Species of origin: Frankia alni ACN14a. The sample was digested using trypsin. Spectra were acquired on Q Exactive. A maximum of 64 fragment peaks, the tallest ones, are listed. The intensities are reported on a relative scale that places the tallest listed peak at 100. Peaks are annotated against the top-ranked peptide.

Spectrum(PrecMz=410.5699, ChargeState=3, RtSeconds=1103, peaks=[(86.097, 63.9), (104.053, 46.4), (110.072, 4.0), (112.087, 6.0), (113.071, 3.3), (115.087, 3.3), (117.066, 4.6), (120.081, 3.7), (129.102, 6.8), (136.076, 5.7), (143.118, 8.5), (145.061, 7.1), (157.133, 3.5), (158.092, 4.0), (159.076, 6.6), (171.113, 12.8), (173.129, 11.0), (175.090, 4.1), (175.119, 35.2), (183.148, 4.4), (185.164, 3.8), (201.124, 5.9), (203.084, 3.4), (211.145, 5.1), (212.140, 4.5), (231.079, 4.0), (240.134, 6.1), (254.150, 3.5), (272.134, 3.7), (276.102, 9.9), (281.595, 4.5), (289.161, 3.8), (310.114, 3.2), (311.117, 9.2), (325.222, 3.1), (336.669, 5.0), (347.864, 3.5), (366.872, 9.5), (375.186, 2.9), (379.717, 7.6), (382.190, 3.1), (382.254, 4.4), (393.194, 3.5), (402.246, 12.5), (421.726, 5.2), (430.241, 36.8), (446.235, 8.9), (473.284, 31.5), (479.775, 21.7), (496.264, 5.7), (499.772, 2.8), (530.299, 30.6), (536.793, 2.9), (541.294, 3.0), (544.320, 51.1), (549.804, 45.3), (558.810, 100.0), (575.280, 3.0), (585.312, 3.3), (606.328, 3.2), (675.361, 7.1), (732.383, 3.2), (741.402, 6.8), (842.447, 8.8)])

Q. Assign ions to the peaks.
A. 558.810 -> y11++; 86.097 -> imm(L/I); 549.804 -> y11-H2O++; 430.241 -> y8++; 175.119 -> y1; 530.299 -> y10++; 479.775 -> y9++; 171.113 -> b2; 173.129 -> int. TV-CO; 446.235 -> y4; 842.447 -> y8-NH3; 143.118 -> a2; 379.717 -> y7++; 741.402 -> y7-NH3; 159.076 -> int. GT; 112.087 -> imm(R-NH3); 201.124 -> int. TV; 421.726 -> y8-NH3++; 158.092 -> y1-NH3; 254.150 -> b3-H2O; 585.312 -> y5-NH3

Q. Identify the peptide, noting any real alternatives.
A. LGTVTGVRPSSR (99%)

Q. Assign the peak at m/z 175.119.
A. Peak at m/z 175.119, assigned y1: the last residue (R), charge 1+.

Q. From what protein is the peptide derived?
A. Glucose-1-phosphate cytidylyltransferase (CDP-glucose pyrophosphorylase) (FRAAL6241, Q0RCG1), residues 166 to 177.